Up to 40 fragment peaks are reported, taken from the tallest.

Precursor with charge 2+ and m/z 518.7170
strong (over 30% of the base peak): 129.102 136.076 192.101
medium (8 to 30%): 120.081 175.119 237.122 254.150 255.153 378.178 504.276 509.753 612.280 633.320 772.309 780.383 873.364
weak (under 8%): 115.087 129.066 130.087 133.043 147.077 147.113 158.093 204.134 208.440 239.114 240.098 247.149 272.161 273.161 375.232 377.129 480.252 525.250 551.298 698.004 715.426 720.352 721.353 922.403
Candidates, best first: {"YTC[+57.0215]SFC[+71.0371]GK": 0.90}
Precursor mass error: +3.9 ppm; Bond coverage: 7 of 7; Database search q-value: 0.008; Neutral mass: 1035.419 Da
Assigned peaks: 120.08 immonium F, 129.10 y1-H2O, 130.09 y1-NH3, 133.04 immonium C(cam), 136.08 immonium Y, 147.11 y1, 204.13 y2, 237.12 a2, 378.18 y3, 525.25 y4, 612.28 y5, 772.31 y6, 873.36 y7

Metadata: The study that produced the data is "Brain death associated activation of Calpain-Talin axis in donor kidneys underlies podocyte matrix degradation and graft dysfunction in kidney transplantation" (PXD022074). The sample comes from Homo sapiens. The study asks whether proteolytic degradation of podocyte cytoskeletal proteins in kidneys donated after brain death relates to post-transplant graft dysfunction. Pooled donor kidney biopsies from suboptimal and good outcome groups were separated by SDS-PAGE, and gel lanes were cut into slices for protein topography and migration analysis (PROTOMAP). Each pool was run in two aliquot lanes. Sample conditions: run type: fraction series; material: kidney cortex biopsy, pooled; fraction: gel slice 23. For digestion, trypsin was used. The instrument in this experiment was Q Exactive HF.